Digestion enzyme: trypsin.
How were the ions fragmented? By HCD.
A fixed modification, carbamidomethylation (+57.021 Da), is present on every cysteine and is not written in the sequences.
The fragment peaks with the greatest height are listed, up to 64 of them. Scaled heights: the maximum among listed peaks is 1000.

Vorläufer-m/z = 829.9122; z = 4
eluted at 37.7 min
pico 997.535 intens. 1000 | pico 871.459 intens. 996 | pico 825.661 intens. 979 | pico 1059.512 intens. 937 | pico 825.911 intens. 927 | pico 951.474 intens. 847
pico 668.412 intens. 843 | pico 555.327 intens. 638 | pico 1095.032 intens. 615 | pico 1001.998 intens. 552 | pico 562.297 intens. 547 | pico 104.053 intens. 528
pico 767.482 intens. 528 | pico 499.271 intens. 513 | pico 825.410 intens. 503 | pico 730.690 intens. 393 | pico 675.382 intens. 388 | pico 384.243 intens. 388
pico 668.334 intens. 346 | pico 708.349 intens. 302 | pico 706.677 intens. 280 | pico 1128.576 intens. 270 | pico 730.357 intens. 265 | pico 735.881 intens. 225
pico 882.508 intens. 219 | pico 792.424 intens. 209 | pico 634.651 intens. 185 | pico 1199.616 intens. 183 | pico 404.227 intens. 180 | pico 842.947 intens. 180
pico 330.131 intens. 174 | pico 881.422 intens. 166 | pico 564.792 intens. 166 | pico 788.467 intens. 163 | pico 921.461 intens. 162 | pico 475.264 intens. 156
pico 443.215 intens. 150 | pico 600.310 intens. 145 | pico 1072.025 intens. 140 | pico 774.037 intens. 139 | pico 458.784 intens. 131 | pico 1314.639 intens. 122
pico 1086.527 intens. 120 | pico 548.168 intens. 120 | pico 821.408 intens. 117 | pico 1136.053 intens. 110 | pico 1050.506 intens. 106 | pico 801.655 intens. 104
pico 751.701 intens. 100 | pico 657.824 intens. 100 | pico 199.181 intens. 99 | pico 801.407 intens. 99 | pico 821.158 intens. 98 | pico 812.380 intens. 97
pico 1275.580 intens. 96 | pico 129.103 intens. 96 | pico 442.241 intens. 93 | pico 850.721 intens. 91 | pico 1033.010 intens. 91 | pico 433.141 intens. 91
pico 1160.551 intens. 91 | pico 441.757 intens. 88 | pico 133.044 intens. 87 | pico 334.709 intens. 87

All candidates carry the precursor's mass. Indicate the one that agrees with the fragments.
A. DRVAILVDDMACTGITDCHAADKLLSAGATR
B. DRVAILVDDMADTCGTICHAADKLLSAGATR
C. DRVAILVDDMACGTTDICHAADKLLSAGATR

It's B: DRVAILVDDMADTCGTICHAADKLLSAGATR. b and y ions matched to peaks: 31 for A, 41 for B and 32 for C.

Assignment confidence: 0.99
Peaks accounted for:
104.053	imm(M)
133.044	imm(C(cam))
330.131	internal VDD
334.709	b6(2+)
384.243	b7(2+)
404.227	y4
433.141	internal DDMA
441.757	b8(2+)
442.241	b4
443.215	internal LVDD
458.784	y9(2+)
475.264	y5
499.271	b9(2+)
555.327	b5
562.297	y6
564.792	b10(2+)
600.310	b11(2+)
634.651	y18(3+)
657.824	b12(2+)
668.334	y19(3+)
668.412	b6
675.382	y7
706.677	y20(3+)
708.349	b13(2+)
730.357	y21(3+)
730.690	y21(3+) isotope
735.881	y14(2+)
767.482	b7
774.037	y22(3+)
788.467	y8
792.424	y15(2+)
812.380	y23(3+)
825.410	precursor-18(4+)
825.661	precursor-17(4+)
825.911	precursor-17(4+) isotope
842.947	y16(2+)
850.721	y24(3+)
871.459	y17(2+)
881.422	b24(3+)
882.508	b8
951.474	y18(2+)
997.535	b9
1001.998	y19(2+)
1050.506	y20-18(2+)
1059.512	y20(2+)
1086.527	y21-17(2+)
1095.032	y21(2+)
1128.576	b10
1160.551	y22(2+)
1199.616	b11
1275.580	y24(2+)
1314.639	b12